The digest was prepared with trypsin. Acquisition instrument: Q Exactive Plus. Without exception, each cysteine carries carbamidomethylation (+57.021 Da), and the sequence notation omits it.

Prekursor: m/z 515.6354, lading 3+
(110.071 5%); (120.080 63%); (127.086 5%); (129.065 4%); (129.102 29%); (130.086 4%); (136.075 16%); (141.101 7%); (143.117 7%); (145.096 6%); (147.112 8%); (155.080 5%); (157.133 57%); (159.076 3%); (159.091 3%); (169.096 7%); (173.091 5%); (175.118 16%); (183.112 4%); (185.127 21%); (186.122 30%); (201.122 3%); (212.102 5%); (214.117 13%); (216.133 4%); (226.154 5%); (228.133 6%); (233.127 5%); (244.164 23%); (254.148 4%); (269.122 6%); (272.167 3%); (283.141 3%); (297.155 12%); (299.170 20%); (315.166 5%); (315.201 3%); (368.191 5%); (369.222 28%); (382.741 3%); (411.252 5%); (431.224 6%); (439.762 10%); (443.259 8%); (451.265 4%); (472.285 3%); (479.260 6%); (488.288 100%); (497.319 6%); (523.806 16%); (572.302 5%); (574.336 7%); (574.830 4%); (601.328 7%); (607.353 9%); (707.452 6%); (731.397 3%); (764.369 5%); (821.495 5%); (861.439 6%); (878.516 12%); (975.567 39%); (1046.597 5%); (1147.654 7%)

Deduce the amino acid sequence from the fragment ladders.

For precursor m/z 515.6354 and charge 3+: neutral mass 1543.884 Da.

With water plus a proton (19.018) as the starting point, the y ladder from the C-terminus reads:
y1 175.118: +156.100 = R
y2 272.167: +97.049 = P
y3 369.222: +97.055 = P
y4 497.319: +128.097 = K
y6 707.452: +210.133 = maybe L/I + P; order not shown
y 821.495: +114.043 = possibly N, or G + G
y 878.516: +57.021 = G
y 975.567: +97.051 = P
y 1046.597: +71.030 = A
y 1147.654: +101.057 = T
Last y ion to whole peptide (MH+): 397.24 = an unread stretch

The b series is read from the N-terminus and starts from a proton (1.007):
b2 185.127: +184.120 = maybe A + L/I; order not shown
b3 299.170: +114.043 = N

From b 299.170, y 1147.654 and the neutral mass: 99.07 = V

Combined: [184.120]NVTAPG[114.043][210.133]KPPR. These steps give only the mass of each gap.

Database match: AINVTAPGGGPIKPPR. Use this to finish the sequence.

The gap of 184.120 is AI, calculated 184.121.
The gap of 114.043 is GG, calculated 114.043.
The gap of 210.133 is PI, calculated 210.137.
Calculated mass 1543.883 Da; observed 1543.884 Da.

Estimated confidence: secure, 99%
Marked peaks: 488.288 y10^2, 157.133 a2, 975.567 y10, 186.122 int(NV-CO), 369.222 y3, 185.127 b2, 299.170 b3, 523.806 y11^2, 175.118 y1, 214.117 int(NV), 878.516 y9, 297.155 int(NVT-H2O), 439.762 y9^2, 169.096 int(AP), 141.101 int(AP-CO), 1147.654 y12, 145.096 int(TA-CO), 707.452 y6, 228.133 int(IN), 497.319 y4, 479.260 int(PGGGPI), 269.122 int(PGGG), 155.080 int(PG), 1046.597 y11, 411.252 y8^2, 226.154 int(KP), 821.495 y8, 127.086 int(PG-CO), 173.091 int(TA), 212.102 int(PGG), 315.166 int(NVT), 183.112 int(VT-H2O), 201.122 int(VT), 382.741 y7^2, 272.167 y2, 283.141 int(APGG)